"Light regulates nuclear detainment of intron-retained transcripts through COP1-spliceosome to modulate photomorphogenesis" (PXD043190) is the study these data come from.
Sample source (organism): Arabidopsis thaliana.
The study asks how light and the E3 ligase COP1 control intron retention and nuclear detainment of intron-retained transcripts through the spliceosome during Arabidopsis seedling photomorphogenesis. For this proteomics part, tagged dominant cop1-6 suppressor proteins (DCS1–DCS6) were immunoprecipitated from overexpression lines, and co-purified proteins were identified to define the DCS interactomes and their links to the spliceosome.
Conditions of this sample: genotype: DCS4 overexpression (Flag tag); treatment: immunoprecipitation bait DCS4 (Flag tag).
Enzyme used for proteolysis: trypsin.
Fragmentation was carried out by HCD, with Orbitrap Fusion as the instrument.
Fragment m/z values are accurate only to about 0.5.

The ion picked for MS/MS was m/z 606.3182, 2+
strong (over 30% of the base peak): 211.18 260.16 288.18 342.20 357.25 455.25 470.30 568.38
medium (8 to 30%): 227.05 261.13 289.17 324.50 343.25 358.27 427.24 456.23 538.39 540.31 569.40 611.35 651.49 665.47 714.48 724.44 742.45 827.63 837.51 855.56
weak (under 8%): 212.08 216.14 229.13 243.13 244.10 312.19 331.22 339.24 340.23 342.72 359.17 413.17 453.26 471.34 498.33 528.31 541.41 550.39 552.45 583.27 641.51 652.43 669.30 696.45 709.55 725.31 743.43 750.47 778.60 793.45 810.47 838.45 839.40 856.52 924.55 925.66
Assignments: {"470.30": "y4", "827.63": "y7 +EDI", "288.18": "b2 +TW", "742.45": "b6", "855.56": "b7 +L", "243.13": "y2-NH3", "339.24": "y3-H2O", "340.23": "y3-NH3", "453.26": "y4-NH3", "810.47": "y7-NH3", "611.35": "b5-H2O", "724.44": "b6-H2O", "837.51": "b7-H2O", "260.16": "y2 or a2", "357.25": "y3 or a3", "471.34": "y4 isotope", "743.43": "b6 isotope", "838.45": "b7-H2O isotope", "856.52": "b7 isotope"}
Suggested sequence: TWPEDILPLQ 0.99
Modified residues: none
Chemical formula: C57H86N12O17
Calculated mass: 1210.6234 Da
Precursor mass error: -1.3 ppm
Explained intensity: 39%
Bonds covered: 4 of 9
Precursor neutral mass: 1210.622 Da
Cleavage: one end was not made by the enzyme